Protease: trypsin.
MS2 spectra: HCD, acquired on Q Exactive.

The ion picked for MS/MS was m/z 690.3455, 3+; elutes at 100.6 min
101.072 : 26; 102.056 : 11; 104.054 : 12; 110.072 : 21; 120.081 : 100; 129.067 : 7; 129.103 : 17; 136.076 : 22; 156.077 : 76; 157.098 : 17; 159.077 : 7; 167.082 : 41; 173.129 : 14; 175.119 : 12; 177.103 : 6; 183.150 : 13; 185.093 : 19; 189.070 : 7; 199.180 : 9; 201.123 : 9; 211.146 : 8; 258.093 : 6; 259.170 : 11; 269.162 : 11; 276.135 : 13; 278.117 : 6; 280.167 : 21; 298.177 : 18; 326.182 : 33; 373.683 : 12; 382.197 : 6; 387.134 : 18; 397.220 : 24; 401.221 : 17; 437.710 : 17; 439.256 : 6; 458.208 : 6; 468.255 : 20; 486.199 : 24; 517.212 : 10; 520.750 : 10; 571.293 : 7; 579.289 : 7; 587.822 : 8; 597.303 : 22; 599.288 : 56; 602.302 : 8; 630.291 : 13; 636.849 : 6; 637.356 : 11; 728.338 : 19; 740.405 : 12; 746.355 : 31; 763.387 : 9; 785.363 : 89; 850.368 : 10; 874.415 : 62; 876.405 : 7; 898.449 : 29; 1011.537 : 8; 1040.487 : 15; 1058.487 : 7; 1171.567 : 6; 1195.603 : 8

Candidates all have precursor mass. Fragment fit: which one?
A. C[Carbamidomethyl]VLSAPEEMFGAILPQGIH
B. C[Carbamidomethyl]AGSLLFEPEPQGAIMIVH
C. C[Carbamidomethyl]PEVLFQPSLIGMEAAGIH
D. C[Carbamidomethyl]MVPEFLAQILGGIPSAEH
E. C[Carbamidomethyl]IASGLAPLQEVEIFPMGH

The answer is C[Carbamidomethyl]PEVLFQPSLIGMEAAGIH, option C. b and y ions that find a matching peak: 3 for A, 3 for B, 19 for C, 1 for D and 5 for E.

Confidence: near certain, 99%
Identified fragments: 120.081 imm(F), 785.363 y8, 156.077 y1, 874.415 b7, 599.288 b5, 167.082 int PS-H2O, 326.182 y3, 746.355 b6, 898.449 y9, 101.072 imm(Q), 486.199 b4, 397.220 y4, 597.303 y6, 110.072 imm(H), 280.167 int PSL-H2O, 468.255 y5, 728.338 y7, 185.093 int PS, 298.177 int PSL, 387.134 b3, 157.098 int PS-CO, 1040.487 b9-H2O, 173.129 int SL-CO, 276.135 int FQ, 104.054 imm(M), 102.056 imm(E), 269.162 y2, 201.123 int SL, 1011.537 y10, 1195.603 y12, 129.067 int AG, 1058.487 b9, 571.293 a5, 579.289 y6-H2O, 189.070 int GM, 258.093 b2, 1171.567 b10, 439.256 int PEVL, 458.208 a4